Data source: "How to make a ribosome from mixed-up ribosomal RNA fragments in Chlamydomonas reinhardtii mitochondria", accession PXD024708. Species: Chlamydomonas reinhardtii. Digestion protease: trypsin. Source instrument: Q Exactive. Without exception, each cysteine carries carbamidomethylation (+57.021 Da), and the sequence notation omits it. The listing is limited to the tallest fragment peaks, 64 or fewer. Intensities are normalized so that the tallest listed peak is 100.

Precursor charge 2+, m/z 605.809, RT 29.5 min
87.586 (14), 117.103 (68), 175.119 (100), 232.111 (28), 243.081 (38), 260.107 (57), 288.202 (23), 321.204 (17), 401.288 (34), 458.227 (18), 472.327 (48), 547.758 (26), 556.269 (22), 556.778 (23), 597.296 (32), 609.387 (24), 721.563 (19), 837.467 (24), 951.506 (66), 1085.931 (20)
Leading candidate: VCNNNHALIR (very high)
Mods: only the fixed ones | Calculated mass: 1209.6037 Da | Share of listed intensity explained: 69% | Backbone bonds with an ion: 8 of 9 | From protein: Uncharacterized protein (CHLRE_08g358556v5, A8JIE5) | Neutral mass: 1209.603 Da | Residues whose order the peaks leave open: none
Labelled peaks: 175.12 y1+; 232.11 a2+; 260.11 b2+; 288.20 y2+; 401.29 y3+; 472.33 y4+; 547.76 y9-NH3++; 556.27 y9++; 597.30 precursor-NH3++; 609.39 y5+; 837.47 y7+; 951.51 y8+